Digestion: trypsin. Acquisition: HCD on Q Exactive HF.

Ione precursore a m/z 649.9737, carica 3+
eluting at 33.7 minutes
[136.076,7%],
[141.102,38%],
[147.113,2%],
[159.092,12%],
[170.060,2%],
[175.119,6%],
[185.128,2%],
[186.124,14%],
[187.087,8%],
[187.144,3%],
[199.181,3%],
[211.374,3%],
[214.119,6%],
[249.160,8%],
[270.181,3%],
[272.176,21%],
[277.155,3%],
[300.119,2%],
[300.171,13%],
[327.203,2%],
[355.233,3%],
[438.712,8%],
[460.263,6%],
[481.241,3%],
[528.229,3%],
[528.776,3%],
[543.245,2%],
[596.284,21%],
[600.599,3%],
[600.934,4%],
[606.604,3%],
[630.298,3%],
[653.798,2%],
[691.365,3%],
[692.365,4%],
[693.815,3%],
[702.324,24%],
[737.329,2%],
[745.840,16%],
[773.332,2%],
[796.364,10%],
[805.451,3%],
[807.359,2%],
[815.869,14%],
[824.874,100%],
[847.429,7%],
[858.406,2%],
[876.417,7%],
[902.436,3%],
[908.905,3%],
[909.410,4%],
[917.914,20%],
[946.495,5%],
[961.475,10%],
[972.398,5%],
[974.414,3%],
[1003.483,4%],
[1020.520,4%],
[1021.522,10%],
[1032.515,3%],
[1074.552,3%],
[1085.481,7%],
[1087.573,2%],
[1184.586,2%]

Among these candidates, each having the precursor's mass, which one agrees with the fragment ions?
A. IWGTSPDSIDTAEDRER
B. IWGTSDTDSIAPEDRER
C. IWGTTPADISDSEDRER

Answer: A

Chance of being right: 0.99
Peak labels:
- y15^2, 824.874
- y12^2, 702.324
- y10^2, 596.284
- a2, 272.176
- y16^2, 917.914
- y13^2, 745.840
- y15-18^2, 815.869
- b2, 300.171
- imm. W, 159.092
- y14^2, 796.364
- y7^2, 438.712
- y7, 876.417
- y3, 460.263
- y1, 175.119
- y16-17^2, 909.410
- PDSID internal, 528.229
- y8-17, 974.414
- y16-18^2, 908.905
- y12-17^2, 693.815
- y7-18, 858.406
- y11^2, 653.798
- SPD internal, 300.119
- y13-17^2, 737.329
Likely also present: LLQVTDTVQQR, 2+, precursor 650.86. Ions: b3 355.233, y7 847.429, y8 946.495, y9 1074.552